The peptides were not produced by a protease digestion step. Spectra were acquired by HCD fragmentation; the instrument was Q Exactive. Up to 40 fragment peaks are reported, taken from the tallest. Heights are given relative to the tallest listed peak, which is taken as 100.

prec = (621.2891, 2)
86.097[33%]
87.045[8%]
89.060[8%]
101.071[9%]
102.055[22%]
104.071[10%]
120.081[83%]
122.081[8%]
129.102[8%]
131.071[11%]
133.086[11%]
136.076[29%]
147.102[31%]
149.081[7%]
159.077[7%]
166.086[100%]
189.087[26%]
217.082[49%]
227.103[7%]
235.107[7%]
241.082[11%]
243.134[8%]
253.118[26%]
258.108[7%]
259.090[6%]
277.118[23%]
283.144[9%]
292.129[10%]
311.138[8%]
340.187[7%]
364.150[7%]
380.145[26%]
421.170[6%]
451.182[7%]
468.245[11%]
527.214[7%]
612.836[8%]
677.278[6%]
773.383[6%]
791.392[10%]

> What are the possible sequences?
SEFSPELQASF - very high, 99%

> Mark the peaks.
- 166.086: y1+
- 253.118: y2+
- 791.392: y7+
- 217.082: b2+
- 364.150: b3+
- 451.182: b4+
- 677.278: b6+
- 235.107: y2-H2O+
- 773.383: y7-H2O+
- 189.087: a2+
- 159.077: int AS
- 227.103: int PE
- 243.134: int EL
- 277.118: int EF
- 340.187: int PEL
- 468.245: int PELQ
- 86.097: imm(L/I)
- 101.071: imm(Q)
- 102.055: imm(E)
- 120.081: imm(F)